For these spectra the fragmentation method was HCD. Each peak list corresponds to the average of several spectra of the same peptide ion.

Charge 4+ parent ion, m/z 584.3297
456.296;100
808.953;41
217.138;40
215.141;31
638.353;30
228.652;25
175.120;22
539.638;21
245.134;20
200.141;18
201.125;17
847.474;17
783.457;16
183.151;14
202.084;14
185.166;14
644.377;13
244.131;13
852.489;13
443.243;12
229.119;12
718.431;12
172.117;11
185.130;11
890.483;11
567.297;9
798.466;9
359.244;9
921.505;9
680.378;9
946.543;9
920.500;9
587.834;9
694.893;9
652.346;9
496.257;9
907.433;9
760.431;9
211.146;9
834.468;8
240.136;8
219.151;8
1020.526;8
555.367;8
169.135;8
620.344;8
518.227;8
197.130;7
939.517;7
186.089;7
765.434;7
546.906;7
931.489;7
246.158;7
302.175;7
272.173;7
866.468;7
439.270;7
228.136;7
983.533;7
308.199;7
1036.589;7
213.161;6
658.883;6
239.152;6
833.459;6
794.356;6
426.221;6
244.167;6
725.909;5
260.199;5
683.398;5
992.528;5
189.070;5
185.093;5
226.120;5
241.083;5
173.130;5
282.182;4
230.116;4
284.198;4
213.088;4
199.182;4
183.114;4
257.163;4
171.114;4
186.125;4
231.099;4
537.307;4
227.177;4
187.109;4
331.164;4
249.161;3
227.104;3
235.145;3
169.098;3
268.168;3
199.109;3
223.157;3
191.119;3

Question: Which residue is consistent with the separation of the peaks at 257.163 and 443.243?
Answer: It works out to 186.080, which fits tryptophan (W) (residue mass 186.079).

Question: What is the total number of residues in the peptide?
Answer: Its length is 19 residues.

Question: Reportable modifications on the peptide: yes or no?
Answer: No, none.

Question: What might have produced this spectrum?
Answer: KQWPDELKIHLVEYVPIAR
Probability correct: 0.99
Other possibilities: n/a

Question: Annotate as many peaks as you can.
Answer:
ion	m/z
y1	175.12
y4^2+	228.65
b2-H2O	239.15
b2-NH3	240.14
y2	246.16
b2	257.16
internal PIA	282.18
y3	359.24
b3-NH3	426.22
y4-NH3	439.27
b3	443.24
y4	456.30
b13^3+	539.64
y5	555.37
b10^2+	638.35
b11^2+	694.89
y6	718.43
b13^2+	808.95
y7	847.47
b14^2+	890.48
y8	946.54